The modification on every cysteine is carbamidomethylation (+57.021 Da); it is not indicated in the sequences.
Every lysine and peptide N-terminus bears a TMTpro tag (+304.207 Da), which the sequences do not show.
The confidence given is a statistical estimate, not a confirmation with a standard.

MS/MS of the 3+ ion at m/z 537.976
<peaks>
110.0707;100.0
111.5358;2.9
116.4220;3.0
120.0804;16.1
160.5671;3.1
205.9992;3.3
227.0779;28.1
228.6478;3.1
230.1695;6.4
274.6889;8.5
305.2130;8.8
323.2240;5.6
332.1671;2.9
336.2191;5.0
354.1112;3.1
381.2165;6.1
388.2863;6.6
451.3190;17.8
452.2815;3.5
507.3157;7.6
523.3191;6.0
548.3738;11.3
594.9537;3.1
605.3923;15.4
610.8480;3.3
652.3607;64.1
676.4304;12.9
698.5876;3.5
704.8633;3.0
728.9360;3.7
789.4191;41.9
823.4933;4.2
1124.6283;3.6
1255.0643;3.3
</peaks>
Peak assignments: 451.3190 [y1]; 548.3738 [y2]; 274.6889 [y2++]; 605.3923 [y3]; 676.4304 [y4]; 823.4933 [y5]; 452.2815 [b1]; 523.3191 [b2]; 652.3607 [b3]; 789.4191 [b4]; 110.0707 [imm(H)]; 120.0804 [imm(F)]; 305.2130 [tag ion]
Best hit: FAEHFAGPK
P(correct): 0.99
Next best: none
Mods: only the fixed ones | Formula: C64[13C]14H116N14[15N]4O18 | Matched intensity: 74% | Backbone bonds with an ion: 8 of 8 | Order not fixed by the main ion series: none

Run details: Proteolysis was carried out with trypsin. MS instrument: Orbitrap Exploris 480. These are deconvoluted peaks, so an ion of higher charge, the precursor included, can appear at its 1+ m/z.